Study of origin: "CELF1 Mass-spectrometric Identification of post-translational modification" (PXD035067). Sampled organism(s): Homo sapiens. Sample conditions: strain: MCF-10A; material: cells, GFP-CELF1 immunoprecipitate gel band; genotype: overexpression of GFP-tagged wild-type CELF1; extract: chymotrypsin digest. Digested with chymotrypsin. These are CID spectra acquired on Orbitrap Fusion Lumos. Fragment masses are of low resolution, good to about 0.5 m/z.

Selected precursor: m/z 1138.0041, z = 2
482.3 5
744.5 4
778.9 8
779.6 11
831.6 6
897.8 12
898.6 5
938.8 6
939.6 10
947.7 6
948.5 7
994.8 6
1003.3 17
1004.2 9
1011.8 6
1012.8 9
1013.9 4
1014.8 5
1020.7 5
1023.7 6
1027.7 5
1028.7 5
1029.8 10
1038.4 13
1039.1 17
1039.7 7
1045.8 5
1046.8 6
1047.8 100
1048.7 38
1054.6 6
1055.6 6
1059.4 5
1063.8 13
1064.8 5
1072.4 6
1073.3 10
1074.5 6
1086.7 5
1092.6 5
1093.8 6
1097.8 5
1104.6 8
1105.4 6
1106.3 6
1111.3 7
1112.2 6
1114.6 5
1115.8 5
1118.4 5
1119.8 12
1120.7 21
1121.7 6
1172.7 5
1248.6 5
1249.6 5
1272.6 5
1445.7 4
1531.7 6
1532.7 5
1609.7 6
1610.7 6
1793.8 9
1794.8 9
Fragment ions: 482.3 [y4]; 1027.7 [y9]; 1114.6 [y10 +S]; 1272.6 [y12 +TG]; 1531.7 [y15 +SN[Deamidated]G]; 744.5 [b9]; 831.6 [b10 +S]; 1003.3 [b12 +N[Deamidated]G]; 1104.6 [b13 +T]; 1248.6 [b15 +GS]; 1609.7 [b18 +TME]; 1793.8 [b20 +AL]; 1086.7 [b13-H2O]; 1004.2 [b12 isotope]; 1105.4 [b13 isotope]; 1249.6 [b15 isotope]; 1532.7 [y15 isotope]; 1610.7 [b18 isotope]; 1794.8 [b20 isotope]
Sequence: N[Deamidated]GGLGSSGLSN[Deamidated]GTGSTMEALTQAY
Confidence: 75%